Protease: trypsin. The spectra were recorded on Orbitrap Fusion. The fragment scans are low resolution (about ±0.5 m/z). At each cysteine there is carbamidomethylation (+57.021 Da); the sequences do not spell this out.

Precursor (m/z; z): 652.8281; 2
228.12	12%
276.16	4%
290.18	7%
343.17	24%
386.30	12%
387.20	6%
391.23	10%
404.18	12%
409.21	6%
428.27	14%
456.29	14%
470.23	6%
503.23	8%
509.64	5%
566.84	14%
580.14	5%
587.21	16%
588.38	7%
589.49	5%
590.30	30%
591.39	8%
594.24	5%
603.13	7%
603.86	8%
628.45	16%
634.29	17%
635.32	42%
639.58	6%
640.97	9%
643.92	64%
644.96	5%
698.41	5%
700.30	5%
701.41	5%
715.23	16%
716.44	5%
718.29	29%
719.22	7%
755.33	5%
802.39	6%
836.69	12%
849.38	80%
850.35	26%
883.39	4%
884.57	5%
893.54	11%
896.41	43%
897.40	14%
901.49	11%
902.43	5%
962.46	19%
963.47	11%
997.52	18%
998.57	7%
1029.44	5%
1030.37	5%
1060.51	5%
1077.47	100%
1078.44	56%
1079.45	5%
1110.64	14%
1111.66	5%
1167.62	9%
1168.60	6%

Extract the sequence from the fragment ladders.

With m/z 652.8281 and charge 2+, the precursor has a neutral mass of 1303.642 Da.

y-ion series, C-terminus onward, starting at 19.018 (water plus a proton):
y2 276.16: +257.14 = a gap that could be A + W, or C(+57.02) + P, or E + K/Q, or R + T
y3 404.18: +128.02 = K/Q
y4 503.23: +99.05 = V
y5 590.30: +87.07 = S
y6 718.29: +127.99 = K/Q
y7 849.38: +131.09 = M
y8 962.46: +113.08 = L/I
y9 1077.47: +115.01 = D
Between the last y ion and the whole peptide (MH+): 227.18 = a gap that could be A + R, or K/Q + V, or L/I + N

b series, reading in from the N-terminus, initial value a proton (1.007):
b2 228.12: +227.11 = a gap that could be A + R, or K/Q + V, or L/I + N
b3 343.17: +115.05 = D
b4 456.29: +113.12 = L/I
b5 587.21: +130.92 = M
b6 715.23: +128.02 = K/Q
b7 802.39: +87.16 = S
b8 901.49: +99.10 = V
b9 1029.44: +127.95 = K/Q
What remains between the final b ion and the whole peptide (MH+, less water)? 257.20 = a gap that could be A + W, or C(+57.02) + P, or E + K/Q, or R + T

The steps fix {227.11}DLM(K/Q)SV(K/Q){257.14}, where a mass stands for residues that they leave open. Mass does not tell L from I, so L stands for either.

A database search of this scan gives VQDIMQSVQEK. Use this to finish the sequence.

- VQ: calculated 227.127, observed 227.11
- EK: calculated 257.138, observed 257.14
The peptide's calculated mass is 1303.644 Da.

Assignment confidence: very strong
Marked peaks: 228.12 [b2] | 276.16 [y2] | 343.17 [b3] | 404.18 [y3] | 428.27 [a4] | 456.29 [b4] | 503.23 [y4] | 587.21 [b5] | 588.38 [b5 iso1] | 590.30 [y5] | 591.39 [y5 iso1] | 643.92 [p-H2O^2+] | 698.41 [b6-NH3] | 700.30 [y6-H2O] | 701.41 [y6-NH3] | 715.23 [b6] | 718.29 [y6] | 719.22 [y6 iso1] | 802.39 [b7] | 849.38 [y7] | 850.35 [y7 iso1] | 883.39 [b8-H2O] | 901.49 [b8] | 902.43 [b8 iso1] | 962.46 [y8] | 963.47 [y8 iso1] | 1029.44 [b9] | 1060.51 [y9-NH3] | 1077.47 [y9] | 1078.44 [y9 iso1]